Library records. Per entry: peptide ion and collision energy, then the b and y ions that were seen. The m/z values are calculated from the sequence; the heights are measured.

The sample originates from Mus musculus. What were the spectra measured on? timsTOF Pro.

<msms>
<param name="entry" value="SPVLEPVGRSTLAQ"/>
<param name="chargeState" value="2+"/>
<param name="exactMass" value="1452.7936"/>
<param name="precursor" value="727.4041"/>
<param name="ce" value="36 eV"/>
<mass>397.245 526.287 623.340 732.400 928.521 1057.564</mass>
<rel>0.57 1.00 0.32 0.17 0.92 0.31</rel>
<assignment>"b(4)" "b(5)" "b(6)" "y(7)" "y(9)" "y(10)"</assignment>
</msms>

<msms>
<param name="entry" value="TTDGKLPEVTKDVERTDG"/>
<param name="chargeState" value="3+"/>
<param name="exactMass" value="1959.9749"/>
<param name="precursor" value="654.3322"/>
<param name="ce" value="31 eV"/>
<mass>375.151 421.716 448.215 460.228 510.751 577.258 616.330 624.807 643.335 673.333 676.326 729.875 757.391 791.353 822.434 842.425 879.947 919.448 941.494 1020.496 1042.542</mass>
<rel>0.87 1.00 0.93 0.86 0.81 0.79 0.42 0.67 0.88 0.63 0.47 0.60 0.92 0.35 0.51 0.56 0.97 0.65 0.64 0.14 0.59</rel>
<assignment>"b(4)" "b(8)++" "y(4)" "y(8)++" "y(9)++" "y(5)" "b(6)" "y(11)++" "b(12)++" "y(12)++" "y(6)" "y(13)++" "b(14)++" "y(7)" "y(15)++" "b(8)" "y(16)++" "y(8)" "b(9)" "y(9)" "b(10)"</assignment>
</msms>

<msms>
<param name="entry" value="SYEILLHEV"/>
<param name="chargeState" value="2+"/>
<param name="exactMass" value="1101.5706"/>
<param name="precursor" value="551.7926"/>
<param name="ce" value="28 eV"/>
<mass>380.145 384.188 493.229 497.272 610.356 723.440 852.483 985.499</mass>
<rel>0.52 0.52 0.41 0.34 1.00 0.46 0.28 0.53</rel>
<assignment>"b(3)" "y(3)" "b(4)" "y(4)" "y(5)" "y(6)" "y(7)" "b(8)"</assignment>
</msms>

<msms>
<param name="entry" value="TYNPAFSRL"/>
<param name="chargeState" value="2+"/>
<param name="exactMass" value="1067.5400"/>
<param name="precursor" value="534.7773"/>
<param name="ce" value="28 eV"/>
<mass>375.235 379.161 522.303 547.251 593.341 690.393 694.320 804.436 967.500</mass>
<rel>0.17 0.28 0.20 0.14 0.14 1.00 0.04 0.65 0.19</rel>
<assignment>"y(3)" "b(3)" "y(4)" "b(5)" "y(5)" "y(6)" "b(6)" "y(7)" "y(8)"</assignment>
</msms>

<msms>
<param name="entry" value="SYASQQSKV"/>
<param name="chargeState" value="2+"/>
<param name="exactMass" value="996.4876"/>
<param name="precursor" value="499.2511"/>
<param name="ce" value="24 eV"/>
<mass>322.140 409.172 461.272 537.230 589.330 665.289 676.362 747.400 752.321 880.416 910.463</mass>
<rel>0.39 0.19 0.25 0.16 0.04 0.21 0.52 1.00 0.26 0.18 0.08</rel>
<assignment>"b(3)" "b(4)" "y(4)" "b(5)" "y(5)" "b(6)" "y(6)" "y(7)" "b(7)" "b(8)" "y(8)"</assignment>
</msms>

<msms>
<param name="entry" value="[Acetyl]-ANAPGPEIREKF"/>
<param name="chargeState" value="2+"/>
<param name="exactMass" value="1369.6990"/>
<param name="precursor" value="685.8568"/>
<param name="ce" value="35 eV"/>
<mass>299.135 396.188 453.209 579.325 692.409 792.389 821.452 918.504 948.490 975.526 1072.579 1077.532</mass>
<rel>0.52 0.31 0.26 0.38 0.09 0.34 0.11 0.42 0.18 0.18 1.00 0.16</rel>
<assignment>"b(3)" "b(4)" "b(5)" "y(4)" "y(5)" "b(8)" "y(6)" "y(7)" "b(9)" "y(8)" "y(9)" "b(10)"</assignment>
</msms>

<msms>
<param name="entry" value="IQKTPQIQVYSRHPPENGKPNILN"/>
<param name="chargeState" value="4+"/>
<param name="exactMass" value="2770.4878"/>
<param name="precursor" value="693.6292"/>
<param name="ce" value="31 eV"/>
<mass>348.706 370.245 405.248 469.277 471.293 518.811 548.293 568.345 570.325 596.820 665.349 696.404 721.909 743.400 755.441 786.916 790.439 809.488 838.965 868.447 869.484 887.492 917.982 937.547 982.011 1036.615 1037.545 1038.553 1095.579 1101.593 1102.582</mass>
<rel>0.46 0.33 0.60 0.57 0.80 0.56 0.38 0.27 0.30 0.97 1.00 0.20 0.30 0.36 0.25 0.14 0.39 0.33 0.33 0.39 0.26 0.47 0.14 0.26 0.30 0.20 0.22 0.29 0.28 0.49 0.31</rel>
<assignment>"b(6)++" "b(3)" "b(7)++" "b(8)++" "b(4)" "b(9)++" "y(10)++" "b(5)" "y(5)" "y(11)++" "y(12)++" "b(6)" "b(12)++" "y(13)++" "y(7)" "y(14)++" "b(13)++" "b(7)" "b(14)++" "y(15)++" "y(8)" "b(15)++" "y(16)++" "b(8)" "y(17)++" "b(9)" "b(18)++" "y(18)++" "y(10)" "b(19)++" "y(19)++"</assignment>
</msms>

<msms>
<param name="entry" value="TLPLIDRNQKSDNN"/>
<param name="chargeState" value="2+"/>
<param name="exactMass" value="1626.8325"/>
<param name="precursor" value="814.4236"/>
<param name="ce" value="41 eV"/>
<mass>425.276 449.163 538.360 577.258 653.387 705.316 809.488 975.460 1051.589 1090.487</mass>
<rel>0.53 1.00 0.11 0.33 0.59 0.62 0.72 0.79 0.63 0.49</rel>
<assignment>"b(4)" "y(4)" "b(5)" "y(5)" "b(6)" "y(6)" "b(7)" "y(8)" "b(9)" "y(9)"</assignment>
</msms>

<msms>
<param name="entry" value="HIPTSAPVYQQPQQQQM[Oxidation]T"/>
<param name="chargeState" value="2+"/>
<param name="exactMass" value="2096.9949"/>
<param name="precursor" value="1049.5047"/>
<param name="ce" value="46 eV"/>
<mass>395.159 523.218 536.283 607.320 651.277 704.373 779.335 803.441 876.388 966.504 1004.447 1094.563</mass>
<rel>1.00 0.46 0.57 0.82 0.29 0.42 0.38 0.42 0.77 0.11 0.44 0.54</rel>
<assignment>"y(3)" "y(4)" "b(5)" "b(6)" "y(5)" "b(7)" "y(6)" "b(8)" "y(7)" "b(9)" "y(8)" "b(10)"</assignment>
</msms>

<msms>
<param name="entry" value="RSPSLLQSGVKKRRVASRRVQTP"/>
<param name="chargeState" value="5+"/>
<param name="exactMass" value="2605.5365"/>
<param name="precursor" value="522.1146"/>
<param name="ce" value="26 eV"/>
<mass>428.225 435.246 541.309 585.347 600.346 641.385 654.393 782.452 913.053</mass>
<rel>0.41 0.24 1.00 0.44 0.45 0.85 0.28 0.25 0.40</rel>
<assignment>"b(4)" "b(8)++" "b(5)" "y(10)++" "y(5)" "b(12)++" "b(6)" "b(7)" "y(16)++"</assignment>
</msms>

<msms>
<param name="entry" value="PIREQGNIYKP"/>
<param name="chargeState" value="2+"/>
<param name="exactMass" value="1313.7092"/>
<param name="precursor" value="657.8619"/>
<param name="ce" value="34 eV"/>
<mass>367.245 407.229 496.288 520.313 624.346 681.368 795.411 819.436 908.495 948.479 1071.558 1104.580</mass>
<rel>0.21 0.25 0.28 0.20 0.25 0.22 0.48 0.44 1.00 0.14 0.89 0.08</rel>
<assignment>"b(3)" "y(3)" "b(4)" "y(4)" "b(5)" "b(6)" "b(7)" "y(7)" "b(8)" "y(8)" "b(9)" "y(9)"</assignment>
</msms>